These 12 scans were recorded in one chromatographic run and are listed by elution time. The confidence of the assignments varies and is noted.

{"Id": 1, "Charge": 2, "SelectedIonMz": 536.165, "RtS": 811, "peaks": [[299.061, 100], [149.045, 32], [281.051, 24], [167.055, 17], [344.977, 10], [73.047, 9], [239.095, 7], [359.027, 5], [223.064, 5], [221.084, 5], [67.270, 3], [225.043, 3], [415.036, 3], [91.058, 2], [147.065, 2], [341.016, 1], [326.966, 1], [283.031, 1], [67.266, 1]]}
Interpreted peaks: no ion series assigned
Top hit: no peptide assigned
Precursor neutral mass: 1070.315 Da

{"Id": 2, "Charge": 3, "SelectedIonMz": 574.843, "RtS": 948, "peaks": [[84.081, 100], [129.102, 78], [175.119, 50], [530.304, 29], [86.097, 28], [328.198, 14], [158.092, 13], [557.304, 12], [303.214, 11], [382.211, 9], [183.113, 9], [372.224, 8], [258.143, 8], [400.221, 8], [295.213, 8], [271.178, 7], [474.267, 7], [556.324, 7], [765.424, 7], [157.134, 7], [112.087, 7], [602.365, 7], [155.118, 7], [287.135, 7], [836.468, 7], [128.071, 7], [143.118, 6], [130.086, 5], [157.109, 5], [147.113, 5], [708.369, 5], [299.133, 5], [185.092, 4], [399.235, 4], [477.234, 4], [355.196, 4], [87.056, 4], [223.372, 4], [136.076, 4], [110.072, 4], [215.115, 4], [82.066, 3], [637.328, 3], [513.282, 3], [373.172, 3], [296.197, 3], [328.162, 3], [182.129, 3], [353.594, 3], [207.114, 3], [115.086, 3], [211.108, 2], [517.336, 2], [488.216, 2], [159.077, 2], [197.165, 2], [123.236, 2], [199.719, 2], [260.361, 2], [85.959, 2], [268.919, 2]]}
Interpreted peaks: no ion series assigned
Top hit: unknown
Precursor neutral mass: 1721.507 Da

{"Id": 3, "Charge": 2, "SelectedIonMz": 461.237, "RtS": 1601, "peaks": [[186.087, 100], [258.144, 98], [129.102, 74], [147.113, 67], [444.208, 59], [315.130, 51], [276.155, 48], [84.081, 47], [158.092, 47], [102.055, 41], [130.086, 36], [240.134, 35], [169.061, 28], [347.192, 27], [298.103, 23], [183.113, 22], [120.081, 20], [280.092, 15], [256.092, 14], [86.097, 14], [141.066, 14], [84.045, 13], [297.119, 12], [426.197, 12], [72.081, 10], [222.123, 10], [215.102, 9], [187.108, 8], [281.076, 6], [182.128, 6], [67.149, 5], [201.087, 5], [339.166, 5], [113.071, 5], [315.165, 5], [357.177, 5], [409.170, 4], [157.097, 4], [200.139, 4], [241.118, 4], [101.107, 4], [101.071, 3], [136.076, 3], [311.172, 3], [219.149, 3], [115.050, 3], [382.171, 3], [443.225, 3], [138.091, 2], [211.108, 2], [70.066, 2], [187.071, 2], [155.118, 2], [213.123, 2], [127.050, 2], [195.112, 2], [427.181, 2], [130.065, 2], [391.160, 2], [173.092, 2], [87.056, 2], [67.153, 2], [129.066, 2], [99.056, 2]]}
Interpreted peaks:
147.113	y1
200.139	b2
315.165	b3
444.208	b4
129.102	y1-H2O
130.086	y1-NH3
182.128	b2-H2O
183.113	b2-NH3
426.197	b4-H2O
427.181	b4-NH3
101.107	a1
70.066	immonium P
84.045	immonium E-H2O
84.081	immonium K-NH3
102.055	immonium E
120.081	immonium F
Top hit: KADEPFSK - 0.30
Precursor neutral mass: 920.459 Da

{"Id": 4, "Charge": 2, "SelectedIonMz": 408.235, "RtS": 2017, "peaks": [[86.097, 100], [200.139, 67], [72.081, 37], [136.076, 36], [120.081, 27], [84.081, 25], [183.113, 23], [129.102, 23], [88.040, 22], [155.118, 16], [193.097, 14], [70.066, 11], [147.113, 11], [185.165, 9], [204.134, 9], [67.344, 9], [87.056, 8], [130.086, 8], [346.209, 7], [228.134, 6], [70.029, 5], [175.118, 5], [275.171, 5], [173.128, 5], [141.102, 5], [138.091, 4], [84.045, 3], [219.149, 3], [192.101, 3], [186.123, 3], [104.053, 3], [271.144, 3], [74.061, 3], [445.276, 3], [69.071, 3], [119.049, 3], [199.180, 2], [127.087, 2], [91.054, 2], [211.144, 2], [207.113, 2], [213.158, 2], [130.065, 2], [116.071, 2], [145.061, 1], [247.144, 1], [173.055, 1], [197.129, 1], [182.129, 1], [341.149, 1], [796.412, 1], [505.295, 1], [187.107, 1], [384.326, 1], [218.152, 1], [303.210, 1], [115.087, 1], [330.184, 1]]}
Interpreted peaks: no ion series assigned
Top hit: unassigned
Precursor neutral mass: 814.455 Da

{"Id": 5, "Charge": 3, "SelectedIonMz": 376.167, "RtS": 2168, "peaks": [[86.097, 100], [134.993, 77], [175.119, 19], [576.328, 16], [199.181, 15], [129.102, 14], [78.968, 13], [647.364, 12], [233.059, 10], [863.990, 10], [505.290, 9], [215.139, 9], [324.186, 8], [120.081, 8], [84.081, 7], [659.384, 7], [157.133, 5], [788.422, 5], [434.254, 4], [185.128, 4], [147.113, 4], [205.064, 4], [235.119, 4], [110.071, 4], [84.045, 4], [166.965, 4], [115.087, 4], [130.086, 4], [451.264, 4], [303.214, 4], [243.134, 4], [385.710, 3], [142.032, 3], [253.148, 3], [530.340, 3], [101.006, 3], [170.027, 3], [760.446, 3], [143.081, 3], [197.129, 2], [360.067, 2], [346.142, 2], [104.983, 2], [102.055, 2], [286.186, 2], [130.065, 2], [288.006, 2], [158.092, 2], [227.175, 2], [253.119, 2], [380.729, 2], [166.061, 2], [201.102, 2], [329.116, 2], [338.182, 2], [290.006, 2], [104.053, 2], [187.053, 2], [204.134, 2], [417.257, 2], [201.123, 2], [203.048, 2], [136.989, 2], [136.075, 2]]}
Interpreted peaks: no ion series assigned
Top hit: unidentified
Precursor neutral mass: 1125.479 Da

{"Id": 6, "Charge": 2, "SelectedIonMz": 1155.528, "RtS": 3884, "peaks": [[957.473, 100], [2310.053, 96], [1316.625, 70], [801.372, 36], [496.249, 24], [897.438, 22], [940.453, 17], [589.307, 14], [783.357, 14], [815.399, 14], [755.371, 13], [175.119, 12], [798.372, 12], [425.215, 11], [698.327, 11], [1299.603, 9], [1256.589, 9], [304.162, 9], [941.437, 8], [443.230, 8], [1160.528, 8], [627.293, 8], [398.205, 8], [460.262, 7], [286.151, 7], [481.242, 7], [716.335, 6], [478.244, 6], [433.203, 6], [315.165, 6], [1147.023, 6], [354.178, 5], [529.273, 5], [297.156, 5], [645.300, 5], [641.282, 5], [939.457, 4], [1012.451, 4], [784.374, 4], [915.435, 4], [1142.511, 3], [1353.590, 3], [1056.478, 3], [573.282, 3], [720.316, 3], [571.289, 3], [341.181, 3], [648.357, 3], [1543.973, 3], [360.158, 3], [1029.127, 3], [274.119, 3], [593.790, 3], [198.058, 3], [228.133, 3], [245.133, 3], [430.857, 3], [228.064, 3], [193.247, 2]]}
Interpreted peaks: no ion series assigned
Top hit: no reliable match
Precursor neutral mass: 2309.041 Da

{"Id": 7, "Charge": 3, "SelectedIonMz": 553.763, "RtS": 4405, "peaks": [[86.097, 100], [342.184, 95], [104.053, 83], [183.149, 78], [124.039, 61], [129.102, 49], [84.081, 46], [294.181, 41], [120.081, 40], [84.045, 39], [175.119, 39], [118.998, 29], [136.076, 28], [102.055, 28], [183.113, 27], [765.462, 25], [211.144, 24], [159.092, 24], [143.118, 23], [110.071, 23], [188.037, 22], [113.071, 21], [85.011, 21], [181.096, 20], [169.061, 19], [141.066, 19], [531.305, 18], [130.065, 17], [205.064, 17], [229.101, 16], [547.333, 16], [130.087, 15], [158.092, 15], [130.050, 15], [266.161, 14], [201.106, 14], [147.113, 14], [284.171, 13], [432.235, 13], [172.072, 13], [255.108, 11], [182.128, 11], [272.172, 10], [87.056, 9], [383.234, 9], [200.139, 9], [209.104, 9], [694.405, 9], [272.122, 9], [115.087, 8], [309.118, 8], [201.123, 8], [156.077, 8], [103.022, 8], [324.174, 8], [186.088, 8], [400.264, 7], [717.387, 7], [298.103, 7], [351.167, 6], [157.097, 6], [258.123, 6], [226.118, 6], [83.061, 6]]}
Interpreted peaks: no ion series assigned
Top hit: unknown
Precursor neutral mass: 1658.267 Da

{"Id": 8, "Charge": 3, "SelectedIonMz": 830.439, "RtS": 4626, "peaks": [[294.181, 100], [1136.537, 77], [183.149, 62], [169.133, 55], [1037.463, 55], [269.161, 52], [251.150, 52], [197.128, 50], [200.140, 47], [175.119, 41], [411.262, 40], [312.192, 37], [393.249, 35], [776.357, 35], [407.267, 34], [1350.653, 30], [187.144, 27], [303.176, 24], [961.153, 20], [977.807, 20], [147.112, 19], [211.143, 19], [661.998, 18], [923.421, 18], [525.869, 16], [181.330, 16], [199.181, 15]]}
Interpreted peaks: no ion series assigned
Top hit: none found
Precursor neutral mass: 2488.295 Da
Seems to contain ions of: VPITIVNFTNEEGAR (2+), giving y1 175.119, b2 197.128, y3 303.176, b4 411.262, y7 776.357, y8 923.421, y9 1037.463, y10 1136.537

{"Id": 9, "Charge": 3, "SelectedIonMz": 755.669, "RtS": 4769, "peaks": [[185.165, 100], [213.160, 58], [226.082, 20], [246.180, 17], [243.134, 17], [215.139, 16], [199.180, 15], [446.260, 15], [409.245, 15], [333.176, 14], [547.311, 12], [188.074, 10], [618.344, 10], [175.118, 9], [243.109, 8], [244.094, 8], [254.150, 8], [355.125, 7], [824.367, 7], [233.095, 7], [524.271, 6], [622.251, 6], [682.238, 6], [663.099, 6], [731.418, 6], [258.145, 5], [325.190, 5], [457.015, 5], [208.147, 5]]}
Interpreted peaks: no ion series assigned
Top hit: no peptide assigned
Precursor neutral mass: 2263.985 Da

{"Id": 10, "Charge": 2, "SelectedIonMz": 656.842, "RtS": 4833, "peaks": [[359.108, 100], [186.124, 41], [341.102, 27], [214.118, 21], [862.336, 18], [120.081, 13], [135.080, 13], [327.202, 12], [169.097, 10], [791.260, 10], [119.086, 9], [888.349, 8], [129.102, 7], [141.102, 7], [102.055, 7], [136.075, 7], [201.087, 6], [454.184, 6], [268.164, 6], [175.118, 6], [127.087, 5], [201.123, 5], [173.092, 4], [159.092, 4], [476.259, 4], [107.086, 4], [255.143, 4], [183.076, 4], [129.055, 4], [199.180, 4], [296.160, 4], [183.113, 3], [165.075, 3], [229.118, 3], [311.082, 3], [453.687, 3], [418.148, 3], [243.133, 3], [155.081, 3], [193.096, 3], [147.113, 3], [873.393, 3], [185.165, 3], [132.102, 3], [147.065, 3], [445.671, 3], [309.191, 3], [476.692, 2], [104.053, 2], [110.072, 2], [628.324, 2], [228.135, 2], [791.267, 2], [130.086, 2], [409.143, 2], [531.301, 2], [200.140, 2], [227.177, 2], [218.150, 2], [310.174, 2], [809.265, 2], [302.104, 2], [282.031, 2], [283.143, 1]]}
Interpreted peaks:
147.113	y1
218.150	y2
873.393	y7
214.118	b2
327.202	b3
129.102	y1-H2O
130.086	y1-NH3
200.140	y2-H2O
201.123	y2-NH3
309.191	b3-H2O
310.174	b3-NH3
186.124	a2
102.055	immonium E
120.081	immonium F
136.075	immonium Y
Top hit: NVLIYFTDEAK - 0.65
Precursor neutral mass: 1311.669 Da

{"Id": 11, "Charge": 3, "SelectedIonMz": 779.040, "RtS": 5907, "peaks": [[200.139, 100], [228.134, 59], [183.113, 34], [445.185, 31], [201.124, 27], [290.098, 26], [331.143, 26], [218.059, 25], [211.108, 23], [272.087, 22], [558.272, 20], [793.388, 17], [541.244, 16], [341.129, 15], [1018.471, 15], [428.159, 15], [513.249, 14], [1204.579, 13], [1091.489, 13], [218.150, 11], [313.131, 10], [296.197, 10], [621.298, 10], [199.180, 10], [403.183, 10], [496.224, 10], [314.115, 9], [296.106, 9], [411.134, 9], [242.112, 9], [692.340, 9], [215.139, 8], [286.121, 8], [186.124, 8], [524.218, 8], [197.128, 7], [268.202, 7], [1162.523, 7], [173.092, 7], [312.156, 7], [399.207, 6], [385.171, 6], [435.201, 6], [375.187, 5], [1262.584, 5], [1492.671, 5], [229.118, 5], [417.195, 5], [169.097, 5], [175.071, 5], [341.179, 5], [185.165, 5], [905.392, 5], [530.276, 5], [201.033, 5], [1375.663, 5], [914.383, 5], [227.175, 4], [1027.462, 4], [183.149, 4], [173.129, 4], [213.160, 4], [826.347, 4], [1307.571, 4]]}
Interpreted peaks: no ion series assigned
Top hit: no reliable match
Precursor neutral mass: 2334.098 Da

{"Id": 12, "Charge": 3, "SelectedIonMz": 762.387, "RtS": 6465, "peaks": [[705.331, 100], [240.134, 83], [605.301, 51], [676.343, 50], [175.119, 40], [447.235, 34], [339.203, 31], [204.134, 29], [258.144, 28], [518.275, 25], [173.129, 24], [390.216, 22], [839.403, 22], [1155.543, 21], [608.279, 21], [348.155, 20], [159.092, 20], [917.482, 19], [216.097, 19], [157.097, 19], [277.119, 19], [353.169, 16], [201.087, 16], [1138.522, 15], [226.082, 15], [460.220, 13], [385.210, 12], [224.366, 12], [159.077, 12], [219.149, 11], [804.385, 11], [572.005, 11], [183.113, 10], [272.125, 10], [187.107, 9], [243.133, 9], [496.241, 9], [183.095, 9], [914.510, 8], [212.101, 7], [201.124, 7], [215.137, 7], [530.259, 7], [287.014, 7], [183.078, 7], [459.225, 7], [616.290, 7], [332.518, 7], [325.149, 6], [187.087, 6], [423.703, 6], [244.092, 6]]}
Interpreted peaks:
204.134	y2
390.216	y3
447.235	y4
518.275	y5
605.301	y6
676.343	y7
839.403	y8
1155.543	y11
157.097	b2
258.144	b3
187.107	y2-NH3
1138.522	y11-NH3
240.134	b3-H2O
339.203	b4-H2O
159.077	int AS
173.129	int VT-CO
183.078	int EA-H2O
183.113	int VT-H2O
201.087	int EA
201.124	int VT
215.137	int IT
216.097	int TN
243.133	int EL
272.125	int EAA
277.119	int FE
348.155	int FEA
385.210	int AAEL
159.092	immonium W
Top hit: GVTVFEAAELITNTYASAGWGK - 0.90
Chemical formula: C104H157N25O33
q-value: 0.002
Source protein: Putative anti-sigma-factor antagonist (BG04_4783, A0A0B6AJI6)
Residues: 79-100
Organism: Priestia megaterium
Precursor neutral mass: 2284.139 Da

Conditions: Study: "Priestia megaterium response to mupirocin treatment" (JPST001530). The sample comes from Priestia megaterium NBRC 15308 = ATCC 14581. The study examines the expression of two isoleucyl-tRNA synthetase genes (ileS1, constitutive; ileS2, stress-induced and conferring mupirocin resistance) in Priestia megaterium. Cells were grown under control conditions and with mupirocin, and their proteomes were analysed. Sample details: strain: NBRC 15308 (ATCC 14581). Protease: trypsin. Measurements were performed with Q Exactive as the instrument.